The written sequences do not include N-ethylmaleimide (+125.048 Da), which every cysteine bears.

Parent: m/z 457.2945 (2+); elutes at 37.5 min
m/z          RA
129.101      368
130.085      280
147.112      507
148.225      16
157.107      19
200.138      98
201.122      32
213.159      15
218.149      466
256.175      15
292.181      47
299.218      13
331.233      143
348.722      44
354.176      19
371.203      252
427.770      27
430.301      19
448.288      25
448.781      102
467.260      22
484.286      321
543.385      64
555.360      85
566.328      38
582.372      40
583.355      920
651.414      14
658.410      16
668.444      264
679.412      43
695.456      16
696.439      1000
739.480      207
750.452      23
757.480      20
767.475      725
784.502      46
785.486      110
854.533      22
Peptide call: RVDIVLAK
Confidence: 0.99
Chemical formula: C41H76N12O11
Theoretical neutral mass: 912.5757 Da
Precursor error: -1.3 ppm
Bond coverage: 7 of 7
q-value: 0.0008
Measured neutral mass: 912.574 Da
Residues whose order the peaks leave open: none
Peak annotations:
129.101  y1-18
130.085  y1-17
147.112  y1
200.138  y2-18
201.122  y2-17
213.159  int IV
218.149  y2
256.175  b2
292.181  b5(2+)
331.233  y3
348.722  b6(2+)
354.176  b3-17
371.203  b3
430.301  y4
448.288  precursor-18(2+)
448.781  precursor-17(2+)
467.260  b4-17
484.286  b4
543.385  y5
555.360  a5
566.328  b5-17
583.355  b5
658.410  y6
668.444  a6
679.412  b6-17
696.439  b6
739.480  a7
750.452  b7-17
757.480  y7
767.475  b7

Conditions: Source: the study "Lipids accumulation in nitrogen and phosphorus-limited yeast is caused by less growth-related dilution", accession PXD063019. The study's record names Yarrowia lipolytica and Rhodotorula toruloides. Experimental condition: strain: IFO0880; material: cells; method: label-free data-dependent acquisition, Orbitrap Fusion Lumos. The peptides come from proteins digested with trypsin. Fragmentation | HCD.